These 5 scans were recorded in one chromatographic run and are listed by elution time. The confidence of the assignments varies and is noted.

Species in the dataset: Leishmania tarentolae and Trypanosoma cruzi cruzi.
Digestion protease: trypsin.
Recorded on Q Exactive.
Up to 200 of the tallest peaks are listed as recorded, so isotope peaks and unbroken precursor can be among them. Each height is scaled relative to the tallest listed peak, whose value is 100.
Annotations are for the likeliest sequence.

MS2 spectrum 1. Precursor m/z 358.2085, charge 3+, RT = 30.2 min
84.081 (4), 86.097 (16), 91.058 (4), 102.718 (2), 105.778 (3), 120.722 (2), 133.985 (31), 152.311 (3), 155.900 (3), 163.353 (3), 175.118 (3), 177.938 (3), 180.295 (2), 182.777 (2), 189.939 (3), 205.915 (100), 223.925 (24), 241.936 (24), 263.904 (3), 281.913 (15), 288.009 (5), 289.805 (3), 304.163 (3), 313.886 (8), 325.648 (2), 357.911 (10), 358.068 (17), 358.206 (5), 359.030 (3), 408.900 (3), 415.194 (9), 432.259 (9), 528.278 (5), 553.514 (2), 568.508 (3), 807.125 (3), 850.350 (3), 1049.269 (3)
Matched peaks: Imm-L/I 86.10, b3 415.19, y3 432.26, precursor+++ 358.21, b4 528.28, Imm-K-NH3 84.08, y2 304.16, y1 175.12
Potential peptides:
1. REELLKER (90%)

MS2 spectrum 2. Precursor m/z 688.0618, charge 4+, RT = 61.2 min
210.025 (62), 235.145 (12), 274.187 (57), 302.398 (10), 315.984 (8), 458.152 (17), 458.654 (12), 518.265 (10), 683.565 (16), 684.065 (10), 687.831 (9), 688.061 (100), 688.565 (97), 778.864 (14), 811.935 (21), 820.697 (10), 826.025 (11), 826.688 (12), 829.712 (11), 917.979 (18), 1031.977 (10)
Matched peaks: no assignments
Potential peptides: not identified

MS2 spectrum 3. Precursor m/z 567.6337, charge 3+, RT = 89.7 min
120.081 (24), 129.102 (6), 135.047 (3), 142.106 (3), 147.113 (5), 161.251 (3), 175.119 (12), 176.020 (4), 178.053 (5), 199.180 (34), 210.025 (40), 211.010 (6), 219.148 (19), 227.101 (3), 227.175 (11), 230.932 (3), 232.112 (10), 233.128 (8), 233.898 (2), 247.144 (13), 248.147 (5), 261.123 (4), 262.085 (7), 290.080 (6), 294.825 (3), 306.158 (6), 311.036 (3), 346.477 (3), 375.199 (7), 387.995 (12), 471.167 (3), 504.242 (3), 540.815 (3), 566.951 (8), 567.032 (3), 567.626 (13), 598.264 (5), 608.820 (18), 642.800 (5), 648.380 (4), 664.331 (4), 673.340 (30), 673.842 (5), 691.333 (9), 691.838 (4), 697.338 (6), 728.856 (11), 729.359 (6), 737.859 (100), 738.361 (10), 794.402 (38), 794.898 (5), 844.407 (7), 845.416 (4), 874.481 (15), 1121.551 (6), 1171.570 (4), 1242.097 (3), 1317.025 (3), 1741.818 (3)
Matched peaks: y12++ 737.86, y13++ 794.40, a2 199.18, y11++ 673.34, y10++ 608.82, y1 175.12, y12-H2O++ 728.86, b2 227.18, y12++ iso1 738.36, y3 375.20, y12-H2O++ iso1 729.36, b6-H2O 697.34, y13++ iso1 794.90, y11++ iso1 673.84, y11-H2O++ 664.33, y4 504.24
Potential peptides:
1. LLEEETVRNIEAER (98%)

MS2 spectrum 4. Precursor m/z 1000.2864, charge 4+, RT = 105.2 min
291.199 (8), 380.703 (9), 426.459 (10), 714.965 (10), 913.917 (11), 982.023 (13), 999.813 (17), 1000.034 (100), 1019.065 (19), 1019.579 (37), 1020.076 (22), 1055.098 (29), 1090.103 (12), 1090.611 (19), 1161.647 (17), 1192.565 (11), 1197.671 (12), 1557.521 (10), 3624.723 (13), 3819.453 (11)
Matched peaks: no assignments
Potential peptides: no confident match

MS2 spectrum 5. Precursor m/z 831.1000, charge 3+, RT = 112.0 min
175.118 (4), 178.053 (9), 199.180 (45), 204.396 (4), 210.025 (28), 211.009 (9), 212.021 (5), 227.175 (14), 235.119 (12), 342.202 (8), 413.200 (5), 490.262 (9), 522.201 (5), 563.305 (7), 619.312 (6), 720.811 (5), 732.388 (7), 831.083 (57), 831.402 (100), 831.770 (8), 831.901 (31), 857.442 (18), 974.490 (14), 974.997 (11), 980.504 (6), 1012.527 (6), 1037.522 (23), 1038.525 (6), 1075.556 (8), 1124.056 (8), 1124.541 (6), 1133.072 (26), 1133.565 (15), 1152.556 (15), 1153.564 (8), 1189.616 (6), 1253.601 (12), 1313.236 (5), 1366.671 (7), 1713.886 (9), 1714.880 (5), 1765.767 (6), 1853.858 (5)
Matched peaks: no assignments
Potential peptides: not identified